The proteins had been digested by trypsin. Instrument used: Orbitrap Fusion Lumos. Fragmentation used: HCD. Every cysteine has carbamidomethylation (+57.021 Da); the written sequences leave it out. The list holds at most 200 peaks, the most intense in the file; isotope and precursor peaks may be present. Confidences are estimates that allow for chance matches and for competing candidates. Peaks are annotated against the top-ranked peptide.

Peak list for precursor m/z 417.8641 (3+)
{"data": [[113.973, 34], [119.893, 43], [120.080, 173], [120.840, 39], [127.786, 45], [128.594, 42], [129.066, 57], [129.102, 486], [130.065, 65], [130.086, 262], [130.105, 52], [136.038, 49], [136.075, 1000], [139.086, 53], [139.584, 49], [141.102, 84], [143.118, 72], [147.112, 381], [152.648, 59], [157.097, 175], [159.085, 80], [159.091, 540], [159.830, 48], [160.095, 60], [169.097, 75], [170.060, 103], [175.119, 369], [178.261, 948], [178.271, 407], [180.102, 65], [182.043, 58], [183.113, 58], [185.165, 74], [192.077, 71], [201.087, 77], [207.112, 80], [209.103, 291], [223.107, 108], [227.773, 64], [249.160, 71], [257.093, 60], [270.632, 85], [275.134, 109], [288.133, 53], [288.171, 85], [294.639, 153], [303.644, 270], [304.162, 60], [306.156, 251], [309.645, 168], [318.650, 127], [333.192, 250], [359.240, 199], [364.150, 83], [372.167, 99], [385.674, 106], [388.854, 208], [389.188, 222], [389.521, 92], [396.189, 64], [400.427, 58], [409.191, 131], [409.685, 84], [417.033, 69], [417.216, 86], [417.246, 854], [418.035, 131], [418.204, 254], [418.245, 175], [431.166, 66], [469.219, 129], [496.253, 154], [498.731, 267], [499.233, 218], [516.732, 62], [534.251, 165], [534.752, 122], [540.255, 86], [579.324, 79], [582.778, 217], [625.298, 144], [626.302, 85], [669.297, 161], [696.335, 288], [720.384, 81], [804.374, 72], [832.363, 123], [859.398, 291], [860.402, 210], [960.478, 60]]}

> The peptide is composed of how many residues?
10 amino acid residues.

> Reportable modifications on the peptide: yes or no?
No, none.

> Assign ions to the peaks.
147.112 y1 +K, 333.192 y2 +W, 496.253 y3 +Y, 625.298 y4 +E, 696.335 y5 +A, 859.398 y6 +Y, 498.731 y7++ +H, 534.251 y8++ +A, 582.778 y9++ +P, 388.854 y9+++, 129.102 y1-H2O, 130.086 y1-NH3, 157.097 a2, 306.156 int. PAH, 364.150 int. YAE, 372.167 int. AHY, 469.219 int. PAHY, 540.255 int. PAHYA, 669.297 int. PAHYAE, 136.075 immonium Y, 159.091 immonium W, 130.105 y1-H2O iso1, 160.095 immonium W iso1, 389.188 y9+++ iso1, 389.521 y9+++ iso2, 499.233 y7++ iso1, 534.752 y8++ iso1, 626.302 y4 iso1, 860.402 y6 iso1

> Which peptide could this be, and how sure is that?
SPAHYAEYWK
Confidence: 99%